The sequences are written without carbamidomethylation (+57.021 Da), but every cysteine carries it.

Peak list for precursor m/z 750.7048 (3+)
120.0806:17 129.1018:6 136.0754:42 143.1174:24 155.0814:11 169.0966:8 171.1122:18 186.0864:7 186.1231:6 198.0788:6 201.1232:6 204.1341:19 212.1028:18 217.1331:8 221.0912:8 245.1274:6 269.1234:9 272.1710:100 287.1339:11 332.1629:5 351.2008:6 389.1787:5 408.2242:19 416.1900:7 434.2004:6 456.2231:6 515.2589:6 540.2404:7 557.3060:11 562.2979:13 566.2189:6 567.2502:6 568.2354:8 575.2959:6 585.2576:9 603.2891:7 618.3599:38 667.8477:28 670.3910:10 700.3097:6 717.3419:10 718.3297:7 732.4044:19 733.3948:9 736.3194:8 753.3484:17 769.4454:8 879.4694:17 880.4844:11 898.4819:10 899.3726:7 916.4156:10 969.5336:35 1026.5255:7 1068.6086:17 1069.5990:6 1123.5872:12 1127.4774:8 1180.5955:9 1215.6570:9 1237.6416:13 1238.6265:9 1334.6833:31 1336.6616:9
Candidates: {"GLAGS(fo)GNPAYPGGPFFNPLGFGK": 0.80, "something else": 0.20}
Measured neutral mass: 2249.093 Da
Fragment annotation:
120.0806 17 F immonium
129.1018 6 y1-18
136.0754 42 Y immonium
143.1174 24 a2
155.0814 11 internal PG
169.0966 8 internal PA
171.1122 18 b2
186.0864 7 ?
186.1231 6 y2-18
198.0788 6 ?
201.1232 6 ?
204.1341 19 y2
212.1028 18 internal NP
217.1331 8 internal PF-28
221.0912 8 ?
245.1274 6 internal PF
269.1234 9 internal GNP
272.1710 100 ?
287.1339 11 ?
332.1629 5 ?
351.2008 6 y3
389.1787 5 internal AYPG
408.2242 19 y4
416.1900 7 ?
434.2004 6 ?
456.2231 6 internal PGGPF
515.2589 6 ?
540.2404 7 ?
557.3060 11 ?
562.2979 13 y10^2+
566.2189 6 ?
567.2502 6 b7-18
568.2354 8 b7-17
575.2959 6 ?
585.2576 9 b7
603.2891 7 internal PFFNP
618.3599 38 y6
667.8477 28 y13^2+
670.3910 10 ?
700.3097 6 ?
717.3419 10 ?
718.3297 7 ?
732.4044 19 y7
733.3948 9 ?
736.3194 8 b9-17
753.3484 17 b9
769.4454 8 ?
879.4694 17 y8
880.4844 11 ?
898.4819 10 ?
899.3726 7 b10-17
916.4156 10 b10
969.5336 35 ?
1026.5255 7 y9
1068.6086 17 ?
1069.5990 6 ?
1123.5872 12 y10
1127.4774 8 ?
1180.5955 9 y11
1215.6570 9 ?
1237.6416 13 y12
1238.6265 9 ?
1334.6833 31 y13
1336.6616 9 ?

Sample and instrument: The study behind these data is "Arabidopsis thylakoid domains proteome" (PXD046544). Taxon: Arabidopsis thaliana. Sample conditions: strain: Col-0; genotype: wild type; material: thylakoid stroma lamellae fraction. Cleavage enzyme: trypsin. The fragmentation method was HCD, and the measurements were made on Q Exactive.